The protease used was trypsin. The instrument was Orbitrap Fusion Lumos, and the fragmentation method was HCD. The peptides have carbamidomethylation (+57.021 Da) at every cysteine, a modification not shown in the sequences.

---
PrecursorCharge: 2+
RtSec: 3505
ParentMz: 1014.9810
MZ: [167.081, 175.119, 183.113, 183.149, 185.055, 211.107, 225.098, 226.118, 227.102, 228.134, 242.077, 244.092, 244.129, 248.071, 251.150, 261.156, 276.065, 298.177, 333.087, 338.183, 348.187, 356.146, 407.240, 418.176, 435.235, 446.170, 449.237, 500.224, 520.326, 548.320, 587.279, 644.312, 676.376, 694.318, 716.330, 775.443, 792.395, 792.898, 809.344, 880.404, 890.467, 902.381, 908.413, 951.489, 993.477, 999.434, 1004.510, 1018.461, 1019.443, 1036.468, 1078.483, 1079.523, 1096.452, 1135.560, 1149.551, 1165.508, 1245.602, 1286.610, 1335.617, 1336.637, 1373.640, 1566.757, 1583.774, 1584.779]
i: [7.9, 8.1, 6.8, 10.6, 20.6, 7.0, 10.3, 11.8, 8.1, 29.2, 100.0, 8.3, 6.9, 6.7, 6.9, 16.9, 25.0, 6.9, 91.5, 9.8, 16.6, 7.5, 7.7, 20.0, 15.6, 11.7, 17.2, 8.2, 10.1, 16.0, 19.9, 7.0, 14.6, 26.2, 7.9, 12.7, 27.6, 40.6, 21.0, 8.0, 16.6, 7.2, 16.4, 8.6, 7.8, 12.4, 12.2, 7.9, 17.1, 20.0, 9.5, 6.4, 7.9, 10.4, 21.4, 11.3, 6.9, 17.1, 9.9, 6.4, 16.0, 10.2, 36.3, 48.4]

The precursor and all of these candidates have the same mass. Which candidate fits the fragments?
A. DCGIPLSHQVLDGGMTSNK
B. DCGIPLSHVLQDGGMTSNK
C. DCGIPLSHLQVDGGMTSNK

The answer is C.

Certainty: 99%
Fragment matches: 225.098 is int SH, 228.134 is int QV, 244.129 is y2-NH3, 248.071 is a2, 251.150 is int HL, 261.156 is y2, 276.065 is b2, 298.177 is int PLS, 333.087 is b3, 338.183 is int LSH, 348.187 is y3, 418.176 is a4, 435.235 is int PLSH, 446.170 is b4, 449.237 is y4, 548.320 is int PLSHL, 676.376 is int PLSHLQ, 694.318 is y7, 716.330 is b14-H2O²⁺, 792.395 is y15²⁺, 792.898 is y15²⁺ iso1, 809.344 is y8, 880.404 is b8, 908.413 is y9, 993.477 is b9, 1018.461 is y10-H2O, 1019.443 is y10-NH3, 1036.468 is y10, 1149.551 is y11, 1286.610 is y12, 1335.617 is b12, 1373.640 is y13, 1566.757 is y15-NH3, 1583.774 is y15, 1584.779 is y15 iso1